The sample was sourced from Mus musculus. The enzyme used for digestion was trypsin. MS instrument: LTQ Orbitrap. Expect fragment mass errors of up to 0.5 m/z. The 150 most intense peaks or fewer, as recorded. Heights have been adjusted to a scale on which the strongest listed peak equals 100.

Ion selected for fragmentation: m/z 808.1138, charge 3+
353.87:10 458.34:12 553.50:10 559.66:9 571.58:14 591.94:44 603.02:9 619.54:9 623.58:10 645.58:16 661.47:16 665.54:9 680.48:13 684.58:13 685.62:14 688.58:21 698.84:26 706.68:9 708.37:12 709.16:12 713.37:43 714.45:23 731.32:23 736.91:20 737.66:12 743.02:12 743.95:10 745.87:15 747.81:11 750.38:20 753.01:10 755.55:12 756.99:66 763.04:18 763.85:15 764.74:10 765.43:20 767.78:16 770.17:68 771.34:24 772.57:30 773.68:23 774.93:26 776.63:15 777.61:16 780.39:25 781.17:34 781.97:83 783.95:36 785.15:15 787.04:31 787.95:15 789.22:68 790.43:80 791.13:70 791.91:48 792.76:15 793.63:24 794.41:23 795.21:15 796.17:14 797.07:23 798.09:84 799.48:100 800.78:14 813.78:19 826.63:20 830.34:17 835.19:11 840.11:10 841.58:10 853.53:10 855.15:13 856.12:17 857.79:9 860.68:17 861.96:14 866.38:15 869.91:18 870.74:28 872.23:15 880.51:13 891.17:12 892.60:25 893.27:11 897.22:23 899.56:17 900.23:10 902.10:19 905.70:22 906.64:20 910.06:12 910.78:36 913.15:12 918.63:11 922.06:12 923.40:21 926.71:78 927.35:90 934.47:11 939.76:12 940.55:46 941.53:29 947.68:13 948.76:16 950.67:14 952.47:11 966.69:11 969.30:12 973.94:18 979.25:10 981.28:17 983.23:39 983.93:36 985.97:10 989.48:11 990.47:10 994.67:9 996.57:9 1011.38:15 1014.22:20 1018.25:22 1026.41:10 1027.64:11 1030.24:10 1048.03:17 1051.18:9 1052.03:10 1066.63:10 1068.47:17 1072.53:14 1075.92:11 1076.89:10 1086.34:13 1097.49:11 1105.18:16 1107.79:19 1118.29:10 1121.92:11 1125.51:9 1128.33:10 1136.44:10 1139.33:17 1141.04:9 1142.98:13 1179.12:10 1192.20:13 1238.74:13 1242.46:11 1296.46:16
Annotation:
  713.37 y6
  826.63 y7 +I
  940.55 y8 +N
  756.99 y13^2+
  813.78 y14^2+ +I
  926.71 y16^2+ +LL
  983.23 y17^2+ +I
  770.17 y20^3+ +VDK
  458.34 b4
  684.58 b6 +IL
  910.78 b8 +LI
  714.45 y6 iso1
  941.53 y8 iso1
Candidate: DVDKILLISEDLKNIGNTFFK
Est. probability: 0.99
PTMs: none; Calculated mass: 2421.3155 Da; Bonds covered: 9 of 20; Protein's organism: Mus musculus; Order not shown by the fragments: V2-K4, S9-K13, G16-K21